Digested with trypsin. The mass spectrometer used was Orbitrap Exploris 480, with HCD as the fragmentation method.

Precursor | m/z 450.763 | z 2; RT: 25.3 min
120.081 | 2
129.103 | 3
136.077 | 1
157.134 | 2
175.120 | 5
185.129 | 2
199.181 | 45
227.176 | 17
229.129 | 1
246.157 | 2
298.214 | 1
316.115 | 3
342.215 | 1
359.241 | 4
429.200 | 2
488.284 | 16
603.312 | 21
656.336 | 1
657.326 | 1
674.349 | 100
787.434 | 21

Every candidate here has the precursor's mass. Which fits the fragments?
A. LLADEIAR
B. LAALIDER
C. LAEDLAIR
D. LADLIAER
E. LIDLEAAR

Option A. Ion matches (b and y): 9 for A, 3 for B, 5 for C, 4 for D and 5 for E.

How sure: 99%
Fragment ions: 157.134 -> LA-CO internal; 175.120 -> y1; 185.129 -> LA internal; 199.181 -> a2; 227.176 -> b2; 229.129 -> y2-NH3; 246.157 -> y2; 298.214 -> b3; 316.115 -> ADE internal; 342.215 -> y3-NH3; 359.241 -> y3; 429.200 -> LADE internal; 488.284 -> y4; 603.312 -> y5; 656.336 -> y6-H2O; 657.326 -> y6-NH3; 674.349 -> y6; 787.434 -> y7